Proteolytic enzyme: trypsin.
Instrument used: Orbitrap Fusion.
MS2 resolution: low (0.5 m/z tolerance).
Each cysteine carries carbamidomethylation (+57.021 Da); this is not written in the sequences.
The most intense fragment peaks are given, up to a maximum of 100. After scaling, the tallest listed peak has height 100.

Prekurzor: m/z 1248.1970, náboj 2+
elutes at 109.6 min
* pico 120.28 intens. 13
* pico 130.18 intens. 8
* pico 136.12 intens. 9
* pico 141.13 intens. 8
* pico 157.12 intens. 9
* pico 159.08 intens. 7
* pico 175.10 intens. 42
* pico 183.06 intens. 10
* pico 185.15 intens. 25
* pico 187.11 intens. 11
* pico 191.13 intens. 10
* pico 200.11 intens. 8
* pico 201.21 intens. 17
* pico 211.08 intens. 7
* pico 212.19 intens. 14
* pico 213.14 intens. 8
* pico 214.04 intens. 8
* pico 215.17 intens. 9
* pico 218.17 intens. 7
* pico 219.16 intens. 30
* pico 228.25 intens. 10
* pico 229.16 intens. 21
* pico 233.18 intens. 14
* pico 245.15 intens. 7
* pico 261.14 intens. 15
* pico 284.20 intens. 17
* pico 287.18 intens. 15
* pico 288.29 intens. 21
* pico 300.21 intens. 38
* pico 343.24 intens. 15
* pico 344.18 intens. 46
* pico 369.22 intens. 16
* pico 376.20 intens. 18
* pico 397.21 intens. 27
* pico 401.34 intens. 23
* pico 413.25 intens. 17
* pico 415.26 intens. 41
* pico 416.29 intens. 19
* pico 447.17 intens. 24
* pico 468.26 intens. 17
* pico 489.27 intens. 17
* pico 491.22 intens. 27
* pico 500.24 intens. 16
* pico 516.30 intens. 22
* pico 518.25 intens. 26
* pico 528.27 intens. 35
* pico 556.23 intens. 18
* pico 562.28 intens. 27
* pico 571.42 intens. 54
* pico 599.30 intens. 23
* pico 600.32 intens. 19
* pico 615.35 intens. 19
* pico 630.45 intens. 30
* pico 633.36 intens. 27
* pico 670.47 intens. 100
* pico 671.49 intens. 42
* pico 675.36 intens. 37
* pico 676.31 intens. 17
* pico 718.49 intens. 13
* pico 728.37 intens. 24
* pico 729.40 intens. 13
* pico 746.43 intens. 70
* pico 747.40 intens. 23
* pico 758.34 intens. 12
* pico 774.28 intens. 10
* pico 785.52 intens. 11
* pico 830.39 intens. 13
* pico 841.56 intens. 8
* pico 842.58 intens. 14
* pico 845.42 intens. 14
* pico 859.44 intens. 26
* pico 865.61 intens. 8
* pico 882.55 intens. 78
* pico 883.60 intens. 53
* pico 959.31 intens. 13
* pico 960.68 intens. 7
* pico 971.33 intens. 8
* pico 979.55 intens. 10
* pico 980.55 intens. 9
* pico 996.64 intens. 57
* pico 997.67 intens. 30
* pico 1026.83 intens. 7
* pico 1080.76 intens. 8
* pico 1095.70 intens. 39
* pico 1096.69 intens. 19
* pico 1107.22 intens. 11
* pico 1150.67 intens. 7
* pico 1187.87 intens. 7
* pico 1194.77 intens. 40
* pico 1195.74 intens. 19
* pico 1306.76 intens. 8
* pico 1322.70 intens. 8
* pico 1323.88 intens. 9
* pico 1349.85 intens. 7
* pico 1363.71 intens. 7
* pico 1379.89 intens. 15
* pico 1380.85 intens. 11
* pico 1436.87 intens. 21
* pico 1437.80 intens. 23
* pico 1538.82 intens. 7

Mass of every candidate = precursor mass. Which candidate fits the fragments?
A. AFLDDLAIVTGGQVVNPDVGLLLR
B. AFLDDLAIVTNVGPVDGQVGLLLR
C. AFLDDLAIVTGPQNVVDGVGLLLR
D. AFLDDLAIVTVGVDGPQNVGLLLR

Result: A, AFLDDLAIVTGGQVVNPDVGLLLR. Ion matches (b and y): 20 for A, 14 for B, 15 for C and 13 for D.

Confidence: 0.99
Ion assignments: 670.47 (y6); 882.55 (y8); 746.43 (b7); 996.64 (y9); 571.42 (y5); 883.60 (y8 isotope); 671.49 (y6 isotope); 175.10 (y1); 1194.77 (y11); 1095.70 (y10); 675.36 (b6); 219.16 (b2); 997.67 (y9 isotope); 562.28 (b5); 859.44 (b8); 728.37 (b7-H2O); 447.17 (b4); 1437.80 (y14 isotope); 747.40 (b7 isotope); 401.34 (y3); 1436.87 (y14); 288.29 (y2); 1195.74 (y11 isotope); 1096.69 (y10 isotope); 201.21 (b2-H2O); 676.31 (b6 isotope); 1379.89 (y13); 718.49 (a7); 729.40 (b7-H2O isotope); 1380.85 (y13 isotope); 785.52 (y7); 979.55 (y9-NH3); 191.13 (a2); 157.12 (y1-H2O); 841.56 (b8-H2O); 1322.70 (y12)